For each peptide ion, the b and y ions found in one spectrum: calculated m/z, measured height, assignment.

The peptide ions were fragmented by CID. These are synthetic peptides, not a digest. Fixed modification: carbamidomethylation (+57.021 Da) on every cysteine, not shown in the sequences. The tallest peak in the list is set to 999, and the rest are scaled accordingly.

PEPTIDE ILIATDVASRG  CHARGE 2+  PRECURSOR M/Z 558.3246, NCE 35
227.175 / 370 [b2]; 232.140 / 30 [y2]; 245.143 / 10 [y5^2+]; 302.656 / 20 [y6^2+]; 319.172 / 180 [y3];
340.259 / 160 [b3]; 353.180 / 10 [y7^2+]; 390.210 / 240 [y4]; 411.297 / 140 [b4]; 445.241 / 210 [y9^2+];
489.278 / 140 [y5]; 501.783 / 70 [y10^2+]; 512.344 / 999 [b5]; 520.809 / 949 [b10^2+]; 604.305 / 240 [y6];
627.371 / 70 [b6]; 705.353 / 440 [y7]; 726.440 / 130 [b7]; 776.390 / 599 [y8]; 797.477 / 160 [b8];
884.509 / 40 [b9]; 889.474 / 849 [y9]; 1002.558 / 30 [y10]

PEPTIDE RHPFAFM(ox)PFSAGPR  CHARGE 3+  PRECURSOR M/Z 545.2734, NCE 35
294.167 / 80 [b2]; 305.166 / 40 [b5^2+]; 329.193 / 50 [y3]; 366.195 / 180 [y7^2+]; 378.701 / 240 [b6^2+];
391.220 / 30 [b3]; 400.230 / 80 [y4]; 439.713 / 160 [y8^2+]; 452.218 / 999 [b7^2+]; 487.262 / 170 [y5];
500.745 / 40 [b8^2+]; 513.247 / 80 [y9^2+]; 538.288 / 90 [b4]; 574.279 / 80 [b9^2+]; 609.326 / 130 [b5];
617.795 / 20 [b10^2+]; 634.331 / 50 [y6]; 653.313 / 30 [b11^2+]; 670.826 / 150 [y12^2+]; 681.824 / 20 [b12^2+];
731.383 / 959 [y7]; 756.394 / 140 [b6]; 878.419 / 40 [y8]; 903.429 / 140 [b7]

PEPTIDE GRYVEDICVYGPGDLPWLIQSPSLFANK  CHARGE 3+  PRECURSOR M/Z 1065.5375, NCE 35
332.193 / 40 [y3]; 476.262 / 30 [b4]; 479.261 / 130 [y4]; 496.264 / 20 [y9^2+]; 546.761 / 20 [b9^2+];
552.806 / 20 [y10^2+]; 592.345 / 50 [y5]; 605.304 / 70 [b5]; 628.292 / 20 [b10^2+]; 656.803 / 20 [b11^2+];
679.377 / 30 [y6]; 702.388 / 40 [y12^2+]; 705.330 / 10 [b12^2+]; 720.331 / 170 [b6]; 733.840 / 70 [b13^2+];
750.914 / 819 [y13^2+]; 776.430 / 669 [y7]; 791.354 / 270 [b14^2+]; 807.456 / 180 [y14^2+]; 833.415 / 330 [b7];
847.896 / 300 [b15^2+]; 863.462 / 999 [y8]; 864.970 / 110 [y15^2+]; 893.480 / 50 [y16^2+]; 896.422 / 40 [b16^2+];
942.007 / 440 [y17^2+]; 970.517 / 919 [y18^2+]; 989.462 / 280 [b17^2+]; 991.521 / 789 [y9]; 993.446 / 250 [b8];
1046.004 / 220 [b18^2+]; 1052.049 / 140 [y19^2+]; 1092.514 / 390 [b9]; 1101.583 / 80 [y20^2+]; 1102.546 / 420 [b19^2+];
1104.605 / 899 [y10]; 1166.575 / 480 [b20^2+]; 1181.599 / 160 [y21^2+]; 1210.091 / 200 [b21^2+]; 1217.689 / 390 [y11];
1238.141 / 40 [y22^2+]; 1255.578 / 589 [b10]; 1258.618 / 80 [b22^2+]; 1302.134 / 30 [b23^2+]; 1312.599 / 260 [b11];
1358.676 / 200 [b24^2+]; 1360.175 / 170 [y24^2+]; 1403.768 / 100 [y12]; 1409.652 / 20 [b12]; 1432.210 / 210 [b25^2+];
1466.673 / 30 [b13]; 1467.728 / 130 [b26^2+]; 1491.241 / 10 [y26^2+]; 1500.821 / 819 [y13]; 1524.750 / 80 [b27^2+];
1581.700 / 100 [b14]; 1613.905 / 70 [y14]; 1694.784 / 440 [b15]; 1728.932 / 20 [y15]; 1883.006 / 20 [y17];
1940.028 / 30 [y18]

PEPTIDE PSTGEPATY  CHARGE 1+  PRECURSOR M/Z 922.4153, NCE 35
283.129 / 80 [y2]; 286.140 / 10 [b3]; 343.161 / 20 [b4]; 354.166 / 20 [y3]; 451.219 / 999 [y4];
472.204 / 719 [b5]; 569.257 / 80 [b6]; 580.261 / 40 [y5]; 637.283 / 50 [y6]; 640.294 / 350 [b7];
738.330 / 140 [y7]; 741.341 / 460 [b8]; 825.362 / 40 [y8]

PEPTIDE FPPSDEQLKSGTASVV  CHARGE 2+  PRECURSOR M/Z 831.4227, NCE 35
245.128 / 20 [b2]; 342.181 / 20 [b3]; 375.224 / 20 [y4]; 429.213 / 30 [b4]; 495.285 / 20 [y10^2+];
521.764 / 30 [b9^2+]; 533.293 / 40 [y6]; 544.240 / 80 [b5]; 559.806 / 90 [y11^2+]; 565.280 / 20 [b10^2+];
593.791 / 50 [b11^2+]; 617.320 / 80 [y12^2+]; 620.325 / 50 [y7]; 644.314 / 50 [b12^2+]; 660.836 / 90 [y13^2+];
673.283 / 90 [b6]; 679.833 / 100 [b13^2+]; 709.362 / 470 [y14^2+]; 723.349 / 300 [b14^2+]; 748.420 / 290 [y8];
757.888 / 999 [y15^2+]; 772.883 / 729 [b15^2+]; 801.341 / 250 [b7]; 861.504 / 120 [y9]; 914.425 / 440 [b8];
989.563 / 80 [y10]; 1042.520 / 270 [b9]; 1118.605 / 160 [y11]; 1129.552 / 70 [b10]; 1186.574 / 50 [b11];
1233.632 / 40 [y12]; 1287.622 / 60 [b12]; 1320.664 / 40 [y13]; 1358.659 / 90 [b13]; 1417.717 / 579 [y14];
1445.691 / 40 [b14]

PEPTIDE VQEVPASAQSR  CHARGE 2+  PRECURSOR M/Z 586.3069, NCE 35
228.134 / 140 [b2]; 357.177 / 200 [b3]; 358.688 / 10 [y7^2+]; 390.210 / 20 [y3]; 456.245 / 450 [b4];
461.247 / 20 [y4]; 472.743 / 20 [y9^2+]; 536.773 / 40 [y10^2+]; 548.279 / 30 [y5]; 619.316 / 10 [y6];
624.335 / 10 [b6]; 711.367 / 20 [b7]; 716.369 / 999 [y7]; 782.404 / 10 [b8]; 815.437 / 110 [y8];
944.480 / 270 [y9]

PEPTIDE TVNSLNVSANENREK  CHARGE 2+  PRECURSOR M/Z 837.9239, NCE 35
315.166 / 50 [b3]; 402.198 / 40 [b4]; 430.715 / 10 [y7^2+]; 432.257 / 30 [y3]; 474.231 / 20 [y8^2+];
515.282 / 30 [b5]; 546.299 / 170 [y4]; 580.786 / 70 [y10^2+]; 629.325 / 40 [b6]; 637.328 / 90 [y11^2+];
675.342 / 90 [y5]; 680.844 / 170 [y12^2+]; 700.350 / 20 [b13^2+]; 728.394 / 170 [b7]; 737.866 / 739 [y13^2+];
764.871 / 50 [b14^2+]; 787.400 / 60 [y14^2+]; 789.385 / 210 [y6]; 815.426 / 190 [b8]; 860.422 / 210 [y7];
886.463 / 20 [b9]; 947.454 / 999 [y8]; 1046.522 / 310 [y9]; 1129.548 / 40 [b11]; 1160.565 / 559 [y10];
1273.650 / 100 [y11]; 1360.682 / 60 [y12]; 1399.692 / 50 [b13]; 1474.724 / 40 [y13]; 1528.735 / 50 [b14]

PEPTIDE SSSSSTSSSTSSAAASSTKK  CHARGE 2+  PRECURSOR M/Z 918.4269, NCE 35
376.255 / 80 [y3]; 436.167 / 70 [b5]; 463.287 / 180 [y4]; 469.251 / 20 [y10^2+]; 519.775 / 50 [y11^2+];
537.215 / 90 [b6]; 550.320 / 529 [y5]; 621.357 / 619 [y6]; 624.247 / 20 [b7]; 650.323 / 30 [y14^2+];
692.394 / 669 [y7]; 700.847 / 30 [y15^2+]; 711.279 / 10 [b8]; 744.363 / 260 [y16^2+]; 763.431 / 360 [y8];
787.879 / 370 [y17^2+]; 831.395 / 400 [y18^2+]; 845.374 / 110 [b19^2+]; 850.463 / 569 [y9]; 874.911 / 110 [y19^2+];
937.495 / 509 [y10]; 986.391 / 40 [b11]; 1038.543 / 500 [y11]; 1125.575 / 819 [y12]; 1144.460 / 40 [b13];
1212.607 / 879 [y13]; 1215.497 / 40 [b14]; 1286.534 / 30 [b15]; 1299.639 / 999 [y14]; 1373.566 / 10 [b16];
1400.686 / 370 [y15]; 1460.598 / 20 [b17]; 1487.718 / 130 [y16]; 1561.646 / 30 [b18]; 1574.750 / 60 [y17];
1661.782 / 30 [y18]; 1689.741 / 60 [b19]

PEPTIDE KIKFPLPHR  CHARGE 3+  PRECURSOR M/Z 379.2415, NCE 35
175.119 / 60 [y1]; 205.119 / 180 [y3^2+]; 242.186 / 30 [b2]; 307.705 / 50 [b5^2+]; 310.187 / 40 [y5^2+];
312.178 / 50 [y2]; 364.247 / 569 [b6^2+]; 370.281 / 80 [b3]; 383.722 / 10 [y6^2+]; 409.231 / 999 [y3];
412.773 / 20 [b7^2+]; 447.769 / 50 [y7^2+]; 481.303 / 50 [b8^2+]; 504.311 / 90 [y8^2+]; 517.350 / 20 [b4];
522.315 / 10 [y4]; 614.402 / 10 [b5]; 619.367 / 30 [y5]; 727.487 / 40 [b6]; 766.436 / 20 [y6]

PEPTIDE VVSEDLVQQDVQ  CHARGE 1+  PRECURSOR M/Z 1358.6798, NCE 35
489.230 / 20 [y4]; 617.289 / 250 [y5]; 643.330 / 130 [b6]; 716.357 / 60 [y6]; 742.398 / 200 [b7];
829.441 / 30 [y7]; 870.457 / 180 [b8]; 944.468 / 20 [y8]; 998.515 / 260 [b9]; 1073.511 / 20 [y9];
1113.542 / 549 [b10]; 1160.543 / 140 [y10]; 1212.611 / 999 [b11]